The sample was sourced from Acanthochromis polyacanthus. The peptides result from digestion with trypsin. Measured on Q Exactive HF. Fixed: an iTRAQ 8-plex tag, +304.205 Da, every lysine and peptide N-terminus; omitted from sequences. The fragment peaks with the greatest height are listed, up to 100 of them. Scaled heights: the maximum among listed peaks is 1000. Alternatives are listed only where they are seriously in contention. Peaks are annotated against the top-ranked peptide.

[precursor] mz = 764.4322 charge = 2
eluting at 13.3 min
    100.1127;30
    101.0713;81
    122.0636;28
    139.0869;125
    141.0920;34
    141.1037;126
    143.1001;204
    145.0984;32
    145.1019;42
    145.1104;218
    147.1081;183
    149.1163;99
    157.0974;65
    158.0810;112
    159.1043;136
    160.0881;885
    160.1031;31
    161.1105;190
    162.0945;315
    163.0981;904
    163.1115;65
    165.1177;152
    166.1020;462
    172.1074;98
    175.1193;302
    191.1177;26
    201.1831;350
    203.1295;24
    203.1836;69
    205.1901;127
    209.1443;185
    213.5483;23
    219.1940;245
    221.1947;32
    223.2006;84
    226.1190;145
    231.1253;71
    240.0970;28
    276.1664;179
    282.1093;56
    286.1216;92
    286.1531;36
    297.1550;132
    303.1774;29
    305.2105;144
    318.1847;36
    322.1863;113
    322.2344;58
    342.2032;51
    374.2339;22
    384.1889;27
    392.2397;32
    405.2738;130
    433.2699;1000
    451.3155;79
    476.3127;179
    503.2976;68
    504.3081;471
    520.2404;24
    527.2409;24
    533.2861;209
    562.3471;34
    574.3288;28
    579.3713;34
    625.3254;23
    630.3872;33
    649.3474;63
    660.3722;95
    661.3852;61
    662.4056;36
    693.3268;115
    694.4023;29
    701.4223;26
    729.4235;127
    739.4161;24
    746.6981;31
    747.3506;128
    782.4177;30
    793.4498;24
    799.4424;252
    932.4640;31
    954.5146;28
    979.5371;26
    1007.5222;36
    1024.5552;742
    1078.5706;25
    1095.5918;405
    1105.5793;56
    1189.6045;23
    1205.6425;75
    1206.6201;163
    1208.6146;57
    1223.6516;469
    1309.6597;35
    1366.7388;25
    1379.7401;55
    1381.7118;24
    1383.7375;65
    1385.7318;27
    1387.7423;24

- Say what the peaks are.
  101.0713 Q immonium, 175.1193 y1, 286.1531 y2-NH3, 297.1550 internal-APQ, 303.1774 y2, 305.2105 whole tag, 384.1889 internal-PQAS, 405.2738 a1, 433.2699 b1, 476.3127 a2, 503.2976 y4, 504.3081 b2, 574.3288 y5, 701.4223 a4, 729.4235 b4, 782.4177 y7-NH3, 799.4424 y7, 1007.5222 y9-NH3, 1024.5552 y9, 1078.5706 y10-NH3, 1095.5918 y10

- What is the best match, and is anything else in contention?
  QAPQPQASLQR [confident, 99%]